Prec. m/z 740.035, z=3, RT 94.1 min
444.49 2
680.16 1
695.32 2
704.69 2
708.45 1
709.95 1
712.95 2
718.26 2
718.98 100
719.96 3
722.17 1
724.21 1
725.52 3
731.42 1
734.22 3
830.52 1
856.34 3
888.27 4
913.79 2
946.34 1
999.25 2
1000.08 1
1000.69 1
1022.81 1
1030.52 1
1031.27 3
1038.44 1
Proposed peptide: unknown

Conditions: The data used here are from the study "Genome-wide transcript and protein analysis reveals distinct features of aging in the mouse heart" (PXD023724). Taxon: Mus musculus. Cross-sectional aging study of hearts from genetically diverse Diversity Outbred mice at 6, 12 and 18 months of age, combining transcriptome and TMT proteome data to find age-related changes and genetic loci modulating them. Ten mice of mixed age and sex were labelled per TMT 10-plex batch, and each batch was fractionated. Experimental condition: strain: Diversity Outbred; material: heart; mixed in run: 10 mice of ages 6, 12 and 18 months, both sexes. The proteins were cleaved with trypsin. Data were collected with CID fragmentation on Orbitrap Fusion. Fragments were measured at unit resolution, so match them within 0.5 m/z.